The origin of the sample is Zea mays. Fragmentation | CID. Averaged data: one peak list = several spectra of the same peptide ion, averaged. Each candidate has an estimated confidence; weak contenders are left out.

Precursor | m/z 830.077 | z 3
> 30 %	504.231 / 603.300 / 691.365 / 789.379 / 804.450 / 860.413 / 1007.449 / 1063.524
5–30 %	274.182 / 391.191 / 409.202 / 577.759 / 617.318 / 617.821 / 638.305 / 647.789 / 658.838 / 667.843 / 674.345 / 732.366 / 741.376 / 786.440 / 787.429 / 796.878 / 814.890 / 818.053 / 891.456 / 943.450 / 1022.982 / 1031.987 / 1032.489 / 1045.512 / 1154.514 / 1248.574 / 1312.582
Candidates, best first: {"QPLSPPALSGDLGTFM(ox)AWVDDVR": "firm, 99%"}
Matched intensity: 81% | Bond coverage: 12 of 22 | Protein: Pyruvate, phosphate dikinase 1, chloroplastic (PPDK1, P11155) | Location: 584-606
Assignments: 789.379 -> y6; 860.413 -> y7; 603.300 -> y5; 504.231 -> y4; 1007.449 -> y8; 804.450 -> b8; 691.365 -> b7; 1063.524 -> b11; 1154.514 -> y9; 1045.512 -> b11-H2O; 1022.982 -> y19-H2O²⁺; 274.182 -> y2; 943.450 -> y8-CH4SO; 786.440 -> b8-H2O; 787.429 -> b8-NH3; 674.345 -> b7-NH3; 1312.582 -> y11; 409.202 -> b4-NH3; 577.759 -> y9²⁺; 647.789 -> y11-H2O²⁺; 1032.489 -> y19²⁺ 13C; 1248.574 -> y11-CH4SO; 1031.987 -> y19²⁺